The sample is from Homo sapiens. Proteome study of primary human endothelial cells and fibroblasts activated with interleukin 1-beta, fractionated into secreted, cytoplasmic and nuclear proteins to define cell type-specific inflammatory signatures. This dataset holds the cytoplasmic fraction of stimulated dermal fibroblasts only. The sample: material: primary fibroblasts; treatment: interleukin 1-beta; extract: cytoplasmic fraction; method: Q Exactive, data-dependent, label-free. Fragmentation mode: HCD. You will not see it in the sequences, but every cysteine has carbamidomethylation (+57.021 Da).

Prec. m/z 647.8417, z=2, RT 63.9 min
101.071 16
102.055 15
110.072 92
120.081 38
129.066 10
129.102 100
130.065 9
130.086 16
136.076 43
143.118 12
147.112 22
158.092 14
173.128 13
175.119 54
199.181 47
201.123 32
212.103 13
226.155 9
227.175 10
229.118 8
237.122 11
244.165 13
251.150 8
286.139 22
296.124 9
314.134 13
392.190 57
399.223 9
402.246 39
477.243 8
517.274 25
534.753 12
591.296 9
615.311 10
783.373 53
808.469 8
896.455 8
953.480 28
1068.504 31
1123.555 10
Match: LLDGLHEDLNR 0.99
Chemical formula: C55H91N17O19; Monoisotopic mass: 1293.6677 Da; Precursor error: +0.9 ppm; Bonds covered: 8 of 10; Precursor neutral mass: 1293.669 Da
Labelled peaks:
| m/z | ion |
|---|---|
| 102.055 | imm E |
| 110.072 | imm H |
| 158.092 | y1-NH3 |
| 175.119 | y1 |
| 199.181 | a2 |
| 201.123 | internal LD-CO |
| 227.175 | b2 |
| 229.118 | internal LD |
| 251.150 | internal LH |
| 286.139 | internal LDG |
| 392.190 | y6 2+ |
| 399.223 | b4 |
| 402.246 | y3 |
| 477.243 | y8 2+ |
| 517.274 | y4 |
| 534.753 | y9 2+ |
| 591.296 | y10 2+ |
| 783.373 | y6 |
| 896.455 | y7 |
| 953.480 | y8 |
| 1068.504 | y9 |